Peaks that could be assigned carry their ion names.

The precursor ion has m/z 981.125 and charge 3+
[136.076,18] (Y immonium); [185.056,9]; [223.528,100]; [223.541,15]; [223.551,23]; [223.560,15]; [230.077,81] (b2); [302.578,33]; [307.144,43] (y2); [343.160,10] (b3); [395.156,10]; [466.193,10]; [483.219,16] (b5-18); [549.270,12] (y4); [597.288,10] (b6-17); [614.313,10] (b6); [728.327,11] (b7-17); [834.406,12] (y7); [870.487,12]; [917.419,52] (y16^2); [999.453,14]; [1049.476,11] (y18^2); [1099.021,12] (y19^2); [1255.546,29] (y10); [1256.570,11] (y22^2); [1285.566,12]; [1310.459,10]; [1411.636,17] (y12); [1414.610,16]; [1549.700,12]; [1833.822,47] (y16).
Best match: DNLSALMVTYPSTHGVYEEGIDEIC[Carbamidomethyl]K, 0.90
PTMs: carbamidomethylation on C25 | Monoisotopic mass: 2940.3521 Da | Share of listed intensity explained: 58% | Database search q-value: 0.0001 | Measured neutral mass: 2940.353 Da | Order taken from the database: D1-N2, A5-L6, T9-Y10, P11-H14, G15-V16, Y17-E19, G20-D22, E23-I24, C25-K26

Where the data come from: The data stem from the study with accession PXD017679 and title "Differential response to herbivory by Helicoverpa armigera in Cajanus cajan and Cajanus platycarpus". The sample analysed here came from Cajanus cajan. Recorded for this sample: material: leaf. Peptides were generated by digestion with trypsin. Recorded on Q Exactive HF.